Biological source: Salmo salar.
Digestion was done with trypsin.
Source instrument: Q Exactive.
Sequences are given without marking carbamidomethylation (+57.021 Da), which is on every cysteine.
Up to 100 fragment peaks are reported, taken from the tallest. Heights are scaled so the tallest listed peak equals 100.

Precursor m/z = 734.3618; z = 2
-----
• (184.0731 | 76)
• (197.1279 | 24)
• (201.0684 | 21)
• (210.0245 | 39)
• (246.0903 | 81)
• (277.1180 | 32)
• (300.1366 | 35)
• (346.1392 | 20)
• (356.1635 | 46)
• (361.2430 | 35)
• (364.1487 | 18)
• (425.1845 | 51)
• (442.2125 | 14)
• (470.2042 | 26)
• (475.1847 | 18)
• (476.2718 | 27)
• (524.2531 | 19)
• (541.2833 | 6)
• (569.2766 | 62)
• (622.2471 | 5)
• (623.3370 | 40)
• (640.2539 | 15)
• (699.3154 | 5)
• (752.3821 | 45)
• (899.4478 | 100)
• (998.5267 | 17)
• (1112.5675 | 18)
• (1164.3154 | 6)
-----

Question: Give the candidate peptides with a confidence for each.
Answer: [Gln->pyro-Glu]-QIMNVFEFDTIK
ID confidence: confident, 99%

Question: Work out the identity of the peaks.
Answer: {"197.1279": "a2", "246.0903": "MN internal", "277.1180": "FE internal", "346.1392": "FDT-H2O internal", "356.1635": "b3", "361.2430": "y3", "364.1487": "FDT internal", "442.2125": "a4", "470.2042": "b4", "476.2718": "y4", "541.2833": "a5", "569.2766": "b5", "623.3370": "y5", "699.3154": "b6-NH3", "752.3821": "y6", "899.4478": "y7", "998.5267": "y8", "1112.5675": "y9"}

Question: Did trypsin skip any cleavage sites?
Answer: Missed sites: 0.